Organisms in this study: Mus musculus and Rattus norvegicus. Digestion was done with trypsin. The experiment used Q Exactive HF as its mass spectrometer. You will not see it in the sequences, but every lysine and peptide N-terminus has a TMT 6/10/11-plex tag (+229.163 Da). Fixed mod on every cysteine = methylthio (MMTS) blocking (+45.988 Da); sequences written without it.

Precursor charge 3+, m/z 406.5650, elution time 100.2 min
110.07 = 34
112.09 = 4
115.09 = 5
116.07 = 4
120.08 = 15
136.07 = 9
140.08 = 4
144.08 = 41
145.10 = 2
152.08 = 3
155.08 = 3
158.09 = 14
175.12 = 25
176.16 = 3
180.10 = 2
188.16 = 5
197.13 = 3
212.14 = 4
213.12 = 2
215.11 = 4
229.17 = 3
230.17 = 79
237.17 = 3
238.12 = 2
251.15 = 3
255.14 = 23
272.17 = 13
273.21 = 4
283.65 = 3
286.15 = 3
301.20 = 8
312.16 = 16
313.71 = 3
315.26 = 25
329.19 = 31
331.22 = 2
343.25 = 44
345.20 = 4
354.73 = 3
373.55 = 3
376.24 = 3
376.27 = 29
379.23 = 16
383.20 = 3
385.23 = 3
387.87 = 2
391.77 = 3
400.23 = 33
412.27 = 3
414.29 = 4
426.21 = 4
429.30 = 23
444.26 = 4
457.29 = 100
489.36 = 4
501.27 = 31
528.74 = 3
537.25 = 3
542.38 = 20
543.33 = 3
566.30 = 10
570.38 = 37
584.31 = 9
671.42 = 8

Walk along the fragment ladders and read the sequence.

For the precursor at m/z 406.5650 in charge state 3+, the neutral mass is 1216.673 Da.

For the y series, read from the C-terminus and start from water plus a proton (19.018):
y1 175.12: +156.10 = R
y2 272.17: +97.05 = P
y3 329.19: +57.02 = G
y4 400.23: +71.04 = A
y5 501.27: +101.04 = T
MH+ exceeds the last y ion by 716.41, corresponding to a gap of unknown composition

From a start of one proton (1.007), the b ions read from the N-terminal end:
b1 343.25: +342.24 = L/I with the terminal +229.16
b2 457.29: +114.04 = N
b3 570.38: +113.09 = L/I

Joining the ladders at b 570.38 and y 501.27: 147.04 = M(+15.99)

The matching peptide is LNIM(ox)TAGPR; 1216.680 Da is its calculated mass. The masses do not tell L from I, so that choice is not read from the ladders.

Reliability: confident, 99%
Identified fragments: 175.12 (y1), 272.17 (y2), 329.19 (y3), 400.23 (y4), 501.27 (y5), 343.25 (b1), 457.29 (b2), 570.38 (b3), 158.09 (y1-NH3), 255.14 (y2-NH3), 312.16 (y3-NH3), 383.20 (y4-NH3), 584.31 (y6-CH4SO), 315.26 (a1), 429.30 (a2), 542.38 (a3), 385.23 (p-CH4SO^3), 155.08 (internal-GP), 112.09 (immonium R-NH3), 230.17 (whole tag)